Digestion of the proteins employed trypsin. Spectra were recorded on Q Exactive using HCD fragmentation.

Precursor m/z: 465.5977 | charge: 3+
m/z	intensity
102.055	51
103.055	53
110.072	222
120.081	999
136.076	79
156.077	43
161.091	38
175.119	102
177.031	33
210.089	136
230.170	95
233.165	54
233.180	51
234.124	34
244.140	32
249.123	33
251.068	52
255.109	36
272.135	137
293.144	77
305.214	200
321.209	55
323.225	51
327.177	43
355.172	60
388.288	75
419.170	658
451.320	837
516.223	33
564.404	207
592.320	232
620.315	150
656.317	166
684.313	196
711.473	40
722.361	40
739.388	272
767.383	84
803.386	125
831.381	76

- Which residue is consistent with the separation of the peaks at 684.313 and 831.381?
  A gap of 147.068 fits phenylalanine (F), residue mass 147.068.

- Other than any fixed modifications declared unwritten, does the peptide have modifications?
  Yes, it has oxidation on M3 and a TMTpro tag on K9.

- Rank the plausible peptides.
  RDM(ox)PPAFIK(tmtpro) - 99%

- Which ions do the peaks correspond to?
  120.08 F immonium | 210.09 b3^2+ | 244.14 a2 | 255.11 b2-NH3 | 272.14 b2 | 305.21 intact tag | 355.17 b3-CH4SO | 419.17 b3 | 451.32 y1 | 516.22 b4 | 564.40 y2 | 620.32 b6-CH4SO | 656.32 a6 | 684.31 b6 | 711.47 y3 | 767.38 b7-CH4SO | 803.39 a7 | 831.38 b7